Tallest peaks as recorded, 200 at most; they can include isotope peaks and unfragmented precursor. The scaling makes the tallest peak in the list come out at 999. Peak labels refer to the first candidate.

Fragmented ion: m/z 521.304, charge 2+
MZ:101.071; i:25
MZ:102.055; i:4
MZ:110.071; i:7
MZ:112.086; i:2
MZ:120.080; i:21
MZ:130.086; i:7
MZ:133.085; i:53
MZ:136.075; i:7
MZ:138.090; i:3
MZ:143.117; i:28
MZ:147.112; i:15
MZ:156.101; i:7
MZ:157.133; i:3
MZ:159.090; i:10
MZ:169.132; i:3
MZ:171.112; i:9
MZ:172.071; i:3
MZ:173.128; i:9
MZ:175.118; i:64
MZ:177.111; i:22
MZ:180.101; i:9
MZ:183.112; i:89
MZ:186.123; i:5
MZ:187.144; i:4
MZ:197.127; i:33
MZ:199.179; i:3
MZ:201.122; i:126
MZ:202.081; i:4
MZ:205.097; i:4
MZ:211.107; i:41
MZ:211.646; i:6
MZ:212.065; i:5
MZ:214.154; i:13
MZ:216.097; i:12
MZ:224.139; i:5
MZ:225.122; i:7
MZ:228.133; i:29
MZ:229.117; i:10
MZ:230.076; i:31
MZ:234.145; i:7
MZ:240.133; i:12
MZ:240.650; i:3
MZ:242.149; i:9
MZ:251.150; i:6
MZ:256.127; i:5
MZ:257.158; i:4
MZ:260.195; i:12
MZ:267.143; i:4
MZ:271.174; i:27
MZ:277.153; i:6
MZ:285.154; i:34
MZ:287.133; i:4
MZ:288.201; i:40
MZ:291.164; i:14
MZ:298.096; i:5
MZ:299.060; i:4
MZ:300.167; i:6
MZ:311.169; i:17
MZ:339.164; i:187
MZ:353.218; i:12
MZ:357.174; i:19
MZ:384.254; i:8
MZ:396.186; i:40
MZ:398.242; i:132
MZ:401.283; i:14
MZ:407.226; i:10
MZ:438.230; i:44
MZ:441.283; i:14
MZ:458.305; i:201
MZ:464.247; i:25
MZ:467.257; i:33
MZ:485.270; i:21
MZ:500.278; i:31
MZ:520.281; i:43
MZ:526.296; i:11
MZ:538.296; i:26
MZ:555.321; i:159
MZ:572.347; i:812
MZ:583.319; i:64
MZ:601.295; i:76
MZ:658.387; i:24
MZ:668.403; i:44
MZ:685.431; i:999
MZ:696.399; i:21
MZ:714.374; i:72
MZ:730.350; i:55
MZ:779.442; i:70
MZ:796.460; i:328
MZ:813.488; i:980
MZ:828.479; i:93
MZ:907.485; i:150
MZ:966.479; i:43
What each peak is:
175.12  y(1)
288.20  y(2)
401.28  y(3)
458.31  y(4)
572.35  y(5)
685.43  y(6)
813.49  y(7)
229.12  b(2)
357.17  b(3)
271.17  y(2)-NH3
384.25  y(3)-NH3
441.28  y(4)-NH3
555.32  y(5)-NH3
668.40  y(6)-NH3
796.46  y(7)-NH3
211.11  b(2)-H2O
339.16  b(3)-H2O
102.06  a(1)
201.12  a(2)
143.12  internal GL-CO
171.11  internal GL
172.07  internal NG
214.15  internal QI-CO
228.13  internal VQ
242.15  internal QI
285.15  internal ING
101.07  imm. Q
112.09  imm. R-NH3
Ranking:
  EVQINGLIR	almost certain
PTMs: none | Molecular formula: C45H80N14O14 | Calculated mass: 1040.5978 Da | Explained intensity: 73% | Bonds covered: 7 of 8 | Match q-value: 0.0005 | Protein: 60S ribosomal protein L7 (PPAR00522_LOCUS6996, A0A7S0YHE6) | Location: 228-236 | Measured neutral mass: 1040.593 Da | Residues the ladder does not order: E1-V2

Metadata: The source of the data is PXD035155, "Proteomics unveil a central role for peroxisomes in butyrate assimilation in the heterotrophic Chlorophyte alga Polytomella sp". The specimen is from Polytomella sp. SAG 198.80. The sample: strain: SAG 198.80; material: cells; medium: HAP medium with acetate (1 gC/L); time: exponential growth phase. Proteins were proteolysed with trypsin. MS used: Q Exactive HF.